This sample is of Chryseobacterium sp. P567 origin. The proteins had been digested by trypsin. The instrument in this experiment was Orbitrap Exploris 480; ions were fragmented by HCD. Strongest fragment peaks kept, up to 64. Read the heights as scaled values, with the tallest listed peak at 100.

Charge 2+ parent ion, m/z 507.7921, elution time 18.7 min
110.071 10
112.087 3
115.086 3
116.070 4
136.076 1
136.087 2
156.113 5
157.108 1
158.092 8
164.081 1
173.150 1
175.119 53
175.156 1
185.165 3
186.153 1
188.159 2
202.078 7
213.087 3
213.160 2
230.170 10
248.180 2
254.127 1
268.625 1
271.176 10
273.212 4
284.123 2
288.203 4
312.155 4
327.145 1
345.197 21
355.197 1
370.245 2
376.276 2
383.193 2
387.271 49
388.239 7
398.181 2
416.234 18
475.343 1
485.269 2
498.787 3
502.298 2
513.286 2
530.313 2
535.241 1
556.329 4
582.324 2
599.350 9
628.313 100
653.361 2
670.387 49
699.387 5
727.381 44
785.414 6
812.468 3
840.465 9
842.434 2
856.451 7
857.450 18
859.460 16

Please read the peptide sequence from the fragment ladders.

The neutral mass is 1013.570 Da for the 2+ precursor at m/z 507.7921.

y ladder as read from the C-terminus, with water plus a proton (19.018) as the base:
y1 175.119: +156.101 = R
y2 288.203: +113.084 = L/I
y3 387.271: +99.068 = V
y4 502.298: +115.027 = D
y5 599.350: +97.052 = P
y6 670.387: +71.037 = A
MH+ - last y ion: 344.19 = D with the terminal +229.16

b series | from N-terminus | start H+ (1.007):
b1 345.197: +344.190 = D with the terminal +229.16
b2 416.234: +71.037 = A
b3 513.286: +97.052 = P
b4 628.313: +115.027 = D
b5 727.381: +99.068 = V
b6 840.465: +113.084 = L/I
Beyond the last b ion, up to the whole peptide (MH+, less water): 156.10 = R

Peptide match [+229.1629]-DAPDVIR; calc. mass 1013.571 Da. The masses do not tell L from I, so that choice is not read from the ladders.

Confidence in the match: very high, 99%
Interpreted peaks: 112.09 = imm. R-NH3; 157.11 = y_1-H2O; 158.09 = y_1-NH3; 175.12 = y_1; 185.17 = int. VI-CO; 213.09 = int. PD; 213.16 = int. VI; 230.17 = intact tag; 271.18 = y_2-NH3; 284.12 = int. APD; 288.20 = y_2; 312.16 = int. PDV; 345.20 = b_1; 370.25 = y_3-NH3; 383.19 = int. APDV; 387.27 = y_3; 388.24 = a_2; 416.23 = b_2; 485.27 = y_4-NH3; 498.79 = precursor-H2O^2; 502.30 = y_4; 513.29 = b_3; 582.32 = y_5-NH3; 599.35 = y_5; 628.31 = b_4; 653.36 = y_6-NH3; 670.39 = y_6; 699.39 = a_5; 727.38 = b_5; 812.47 = a_6; 840.47 = b_6